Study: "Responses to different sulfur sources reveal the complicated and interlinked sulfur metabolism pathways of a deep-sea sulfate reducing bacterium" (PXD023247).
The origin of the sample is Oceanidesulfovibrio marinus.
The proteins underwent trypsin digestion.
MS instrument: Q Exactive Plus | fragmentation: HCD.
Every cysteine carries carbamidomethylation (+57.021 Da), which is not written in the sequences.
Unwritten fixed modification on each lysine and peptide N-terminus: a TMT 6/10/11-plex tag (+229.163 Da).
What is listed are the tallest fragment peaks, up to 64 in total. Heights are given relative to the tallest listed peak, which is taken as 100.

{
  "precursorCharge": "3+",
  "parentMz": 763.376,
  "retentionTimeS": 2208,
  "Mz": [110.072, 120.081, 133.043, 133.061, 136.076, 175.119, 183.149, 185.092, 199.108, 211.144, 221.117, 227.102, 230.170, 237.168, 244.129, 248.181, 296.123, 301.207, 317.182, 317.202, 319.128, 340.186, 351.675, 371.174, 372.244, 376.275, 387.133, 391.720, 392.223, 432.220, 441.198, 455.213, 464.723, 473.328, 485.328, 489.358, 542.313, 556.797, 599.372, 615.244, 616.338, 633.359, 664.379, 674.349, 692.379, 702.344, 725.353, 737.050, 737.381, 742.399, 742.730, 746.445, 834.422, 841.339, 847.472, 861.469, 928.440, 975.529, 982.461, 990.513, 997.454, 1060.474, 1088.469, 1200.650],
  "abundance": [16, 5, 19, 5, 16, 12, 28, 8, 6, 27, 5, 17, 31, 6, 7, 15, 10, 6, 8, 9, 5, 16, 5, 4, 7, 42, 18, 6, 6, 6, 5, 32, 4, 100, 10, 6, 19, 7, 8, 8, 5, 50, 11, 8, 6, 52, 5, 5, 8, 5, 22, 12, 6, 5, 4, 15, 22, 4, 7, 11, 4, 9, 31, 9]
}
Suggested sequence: SPQCPECPLEDICPK (0.99)
Chemical formula: C91[13C]8H160N22[15N]2O31S3
Theoretical neutral mass: 2287.1053 Da
Share of listed intensity explained: 68%
Cleavages seen: 11 of 14
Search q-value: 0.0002
Protein match: Endonuclease III (nth, A0A6P1ZGH1)
Precursor neutral mass: 2287.106 Da
Order not shown by the fragments: P2-Q3, P5-E6, P8-L9
Fragment matches: y2 473.328 | b4 702.344 | y3 633.359 | y1 376.275 | int(PLED) 455.213 | b7 1088.469 | whole tag 230.170 | int(PL-CO) 183.149 | int(PL) 211.144 | b6 928.440 | immonium C(cam) 133.043 | b3 542.313 | int(CPE) 387.133 | int(PE) 227.102 | int(PLE) 340.186 | y5 861.469 | y4 746.445 | y6 990.513 | b1 317.202 | y8 1200.650 | a7 1060.474 | a4 674.349 | y3++ 317.182 | y2++ 237.168 | int(PE-CO) 199.108 | y3-NH3 616.338 | int(CPL) 371.174